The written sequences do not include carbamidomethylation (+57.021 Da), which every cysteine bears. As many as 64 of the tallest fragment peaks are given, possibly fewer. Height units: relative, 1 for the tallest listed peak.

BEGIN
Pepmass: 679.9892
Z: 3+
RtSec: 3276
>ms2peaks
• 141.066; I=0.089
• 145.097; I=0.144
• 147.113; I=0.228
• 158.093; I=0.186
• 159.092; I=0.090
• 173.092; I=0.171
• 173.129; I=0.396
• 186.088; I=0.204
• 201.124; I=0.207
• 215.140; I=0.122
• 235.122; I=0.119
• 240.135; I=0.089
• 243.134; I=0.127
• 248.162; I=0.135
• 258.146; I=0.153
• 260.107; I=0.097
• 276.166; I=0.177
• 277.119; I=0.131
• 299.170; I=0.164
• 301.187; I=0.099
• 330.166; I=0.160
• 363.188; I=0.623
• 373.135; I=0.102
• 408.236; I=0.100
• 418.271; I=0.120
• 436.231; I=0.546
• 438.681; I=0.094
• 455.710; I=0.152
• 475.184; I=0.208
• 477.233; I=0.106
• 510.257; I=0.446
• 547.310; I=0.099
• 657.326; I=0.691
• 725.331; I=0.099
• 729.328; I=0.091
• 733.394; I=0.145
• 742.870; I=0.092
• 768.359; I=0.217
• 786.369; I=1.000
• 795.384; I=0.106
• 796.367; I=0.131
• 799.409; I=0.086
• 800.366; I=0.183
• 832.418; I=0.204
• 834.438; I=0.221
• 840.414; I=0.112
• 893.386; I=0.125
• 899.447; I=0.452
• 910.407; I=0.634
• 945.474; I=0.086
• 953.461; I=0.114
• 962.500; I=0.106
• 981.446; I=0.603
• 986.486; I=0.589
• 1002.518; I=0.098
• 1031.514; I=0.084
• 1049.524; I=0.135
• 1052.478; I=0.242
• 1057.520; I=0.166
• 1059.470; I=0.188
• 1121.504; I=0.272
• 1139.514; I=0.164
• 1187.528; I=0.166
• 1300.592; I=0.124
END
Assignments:
ion	m/z
y_1	147.113
y_3	363.188
y_4	510.257
y_5	657.326
y_6	786.369
y_7	899.447
y_8	986.486
y_9	1057.520
b_2	186.088
b_3	299.170
b_4	436.231
b_7	795.384
b_8	910.407
b_8^2	455.710
b_9	981.446
b_10	1052.478
b_11	1139.514
y_2-H2O	258.146
y_3-H2O^2	173.092
y_6-H2O	768.359
y_17-H2O^2	953.461
b_8-NH3	893.386
b_11-H2O	1121.504
a_2	158.093
a_4	408.236
int SL-CO	173.129
int SL	201.124
int LE-CO	215.140
int LE	243.134
int EF	277.119
int SLE	330.166
int DDAA	373.135
int PFDD	475.184
int SLEF	477.233
Sequence: NAIHPFDDAASLEFFSEK
Confidence: firm
Alternative assignments: none found
Mods: none
Molecular formula: C93H132N22O30
Calculated monoisotopic mass: 2036.9480 Da
Cleavages seen: 13 of 17
Source protein: Ribosome production factor 2 homolog (FUG_LOCUS257703, A0A2H3FTT1)
Taxon: Gibberella zeae
Neutral mass: 2036.946 Da

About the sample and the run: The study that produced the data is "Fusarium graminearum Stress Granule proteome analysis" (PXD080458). The sample analysed here came from Fusarium graminearum. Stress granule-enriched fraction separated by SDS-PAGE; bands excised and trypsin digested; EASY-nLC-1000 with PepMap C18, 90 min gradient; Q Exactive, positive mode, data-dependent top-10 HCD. Conditions of this sample: extract: stress granule-enriched fraction. Proteins were cut into peptides with trypsin. Instrument | Q Exactive.